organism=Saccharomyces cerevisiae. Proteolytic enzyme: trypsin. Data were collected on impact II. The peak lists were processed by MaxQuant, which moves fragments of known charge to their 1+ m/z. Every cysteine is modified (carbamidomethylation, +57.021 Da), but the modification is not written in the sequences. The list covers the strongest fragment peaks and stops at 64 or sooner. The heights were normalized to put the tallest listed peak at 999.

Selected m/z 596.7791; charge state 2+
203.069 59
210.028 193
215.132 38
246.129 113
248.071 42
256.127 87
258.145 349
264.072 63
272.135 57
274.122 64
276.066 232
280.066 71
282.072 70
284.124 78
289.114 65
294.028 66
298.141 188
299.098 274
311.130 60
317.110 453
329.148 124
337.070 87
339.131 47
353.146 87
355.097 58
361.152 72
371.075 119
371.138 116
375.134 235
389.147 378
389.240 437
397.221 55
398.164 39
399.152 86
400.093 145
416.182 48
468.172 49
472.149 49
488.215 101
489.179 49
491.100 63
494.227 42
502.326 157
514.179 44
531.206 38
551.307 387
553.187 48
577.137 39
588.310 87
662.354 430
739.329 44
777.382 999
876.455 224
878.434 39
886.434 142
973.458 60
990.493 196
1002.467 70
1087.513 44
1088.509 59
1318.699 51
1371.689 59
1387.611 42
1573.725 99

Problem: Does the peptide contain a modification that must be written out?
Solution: Negative.

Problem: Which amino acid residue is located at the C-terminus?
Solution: K, that is, lysine.

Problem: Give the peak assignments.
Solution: 203.069 b2; 246.129 int. CI-CO; 248.071 int. DC-CO; 258.145 y2-H2O; 274.122 int. CI; 276.066 int. DC; 289.114 a3; 299.098 b3-H2O; 317.110 b3; 329.148 int. NVD; 375.134 int. VDC; 389.147 int. DCI; 389.240 y3; 398.164 b4-H2O; 399.152 b4-NH3; 416.182 b4; 488.215 int. VDCI; 489.179 int. NVDC; 502.326 y4; 514.179 b5-NH3; 531.206 b5; 662.354 y5; 777.382 y6; 876.455 y7; 973.458 y8-NH3; 990.493 y8

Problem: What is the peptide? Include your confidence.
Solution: DSNVDCIIEK (confident, 99%)